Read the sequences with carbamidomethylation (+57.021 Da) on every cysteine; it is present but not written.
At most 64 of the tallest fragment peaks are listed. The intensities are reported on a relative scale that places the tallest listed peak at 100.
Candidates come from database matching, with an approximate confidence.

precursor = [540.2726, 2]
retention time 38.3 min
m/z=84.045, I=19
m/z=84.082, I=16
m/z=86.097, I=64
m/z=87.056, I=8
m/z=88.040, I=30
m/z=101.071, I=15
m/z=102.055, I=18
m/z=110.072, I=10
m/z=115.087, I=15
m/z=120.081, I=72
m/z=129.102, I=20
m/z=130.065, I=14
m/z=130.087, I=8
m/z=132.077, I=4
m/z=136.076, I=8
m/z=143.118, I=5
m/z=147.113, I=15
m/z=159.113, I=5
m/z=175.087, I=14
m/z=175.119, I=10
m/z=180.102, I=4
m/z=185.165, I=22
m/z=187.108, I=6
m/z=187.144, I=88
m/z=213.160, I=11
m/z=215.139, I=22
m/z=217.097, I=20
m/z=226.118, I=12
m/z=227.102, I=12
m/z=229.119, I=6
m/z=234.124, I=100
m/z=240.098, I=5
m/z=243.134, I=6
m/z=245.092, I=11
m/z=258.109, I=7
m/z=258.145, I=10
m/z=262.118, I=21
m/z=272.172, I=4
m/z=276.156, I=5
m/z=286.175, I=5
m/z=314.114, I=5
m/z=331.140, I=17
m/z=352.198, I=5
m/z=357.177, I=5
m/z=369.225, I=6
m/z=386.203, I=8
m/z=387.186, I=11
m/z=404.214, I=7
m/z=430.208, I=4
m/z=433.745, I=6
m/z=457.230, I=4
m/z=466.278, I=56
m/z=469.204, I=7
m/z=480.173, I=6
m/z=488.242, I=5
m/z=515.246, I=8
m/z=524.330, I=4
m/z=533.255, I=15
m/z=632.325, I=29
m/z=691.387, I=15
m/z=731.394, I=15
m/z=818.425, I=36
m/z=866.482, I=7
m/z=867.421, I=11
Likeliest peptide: NFSVVEQEK 0.99
Modifications: none; Formula: C47H74N12O17; Calculated monoisotopic mass: 1078.5295 Da; Error: +1.1 ppm; Intensity explained: 48%; Bond coverage: 7 of 8; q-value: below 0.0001; Order not shown by the fragments: N1-F2
Fragment ions: {"imm(E-H2O)": 84.045, "imm(K-NH3)": 84.082, "a1+": 87.056, "imm(Q)": 101.071, "imm(E)": 102.055, "imm(F)": 120.081, "y1-H2O+": 129.102, "y1-NH3+": 130.087, "y1+": 147.113, "a2+": 234.124, "b2-NH3+": 245.092, "y2-H2O+": 258.145, "b2+": 262.118, "y2+": 276.156, "int. SVV": 286.175, "b3-H2O+": 331.140, "int. VEQ": 357.177, "y3-H2O+": 386.203, "y3-NH3+": 387.186, "y3+": 404.214, "b4-H2O+": 430.208, "y4-H2O+": 515.246, "y4+": 533.255, "y5+": 632.325, "y6+": 731.394, "y7+": 818.425}

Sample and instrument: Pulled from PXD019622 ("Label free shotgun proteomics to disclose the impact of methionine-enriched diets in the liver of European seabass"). Sample origin: Dicentrarchus labrax. Experimental condition: material: liver; time: 85 days of feeding. Protease used: trypsin. The experiment used Q Exactive as its mass spectrometer.